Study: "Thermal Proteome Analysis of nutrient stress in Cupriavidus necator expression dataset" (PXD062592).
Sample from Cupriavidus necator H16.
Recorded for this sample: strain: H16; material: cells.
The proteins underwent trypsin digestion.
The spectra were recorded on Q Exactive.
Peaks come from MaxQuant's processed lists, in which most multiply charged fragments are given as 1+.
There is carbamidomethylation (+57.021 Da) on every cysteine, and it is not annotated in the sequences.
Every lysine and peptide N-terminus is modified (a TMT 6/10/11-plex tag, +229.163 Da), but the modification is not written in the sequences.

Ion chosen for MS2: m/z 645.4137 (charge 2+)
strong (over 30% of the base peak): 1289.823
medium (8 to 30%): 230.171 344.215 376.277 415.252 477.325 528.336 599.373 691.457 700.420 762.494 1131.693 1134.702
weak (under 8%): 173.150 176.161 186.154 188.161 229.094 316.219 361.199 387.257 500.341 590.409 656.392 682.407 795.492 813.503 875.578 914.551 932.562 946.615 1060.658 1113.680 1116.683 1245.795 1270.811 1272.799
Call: NALATLTK
Conf.: 99%
Alternative assignments: none
Theoretical neutral mass: 1288.8120 Da
Share of listed intensity explained: 81%
Identified fragments: whole tag (230.17) | a1 (316.22) | b1 (344.22) | y1 (376.28) | a2 (387.26) | b2 (415.25) | y2 (477.33) | a3 (500.34) | b3 (528.34) | y3 (590.41) | b4 (599.37) | b5-H2O (682.41) | y4 (691.46) | b5 (700.42) | y5 (762.49) | b6-H2O (795.49) | b6 (813.50) | y6 (875.58) | b7 (914.55) | y7 (946.62) | prec (1289.82)